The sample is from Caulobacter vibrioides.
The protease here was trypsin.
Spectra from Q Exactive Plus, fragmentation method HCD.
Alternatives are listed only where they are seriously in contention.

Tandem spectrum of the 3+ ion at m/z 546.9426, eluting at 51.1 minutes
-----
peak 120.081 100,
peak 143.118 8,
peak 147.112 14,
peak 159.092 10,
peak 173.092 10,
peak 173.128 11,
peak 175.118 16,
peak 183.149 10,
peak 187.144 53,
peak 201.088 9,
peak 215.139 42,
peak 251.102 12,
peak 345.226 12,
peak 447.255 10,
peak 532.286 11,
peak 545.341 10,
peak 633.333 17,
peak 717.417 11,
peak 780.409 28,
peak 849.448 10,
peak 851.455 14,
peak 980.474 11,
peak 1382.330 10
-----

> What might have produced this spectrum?
  TLSGQTAEAFWNSVK, probability 0.99

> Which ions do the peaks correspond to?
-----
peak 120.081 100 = immonium F,
peak 143.118 8 = none,
peak 147.112 14 = y1,
peak 159.092 10 = immonium W,
peak 173.092 10 = internal TA,
peak 173.128 11 = none,
peak 175.118 16 = none,
peak 183.149 10 = none,
peak 187.144 53 = a2,
peak 201.088 9 = internal AE,
peak 215.139 42 = b2,
peak 251.102 12 = none,
peak 345.226 12 = none,
peak 447.255 10 = y4,
peak 532.286 11 = none,
peak 545.341 10 = none,
peak 633.333 17 = y5,
peak 717.417 11 = none,
peak 780.409 28 = y6,
peak 849.448 10 = none,
peak 851.455 14 = y7,
peak 980.474 11 = y8,
peak 1382.330 10 = none
-----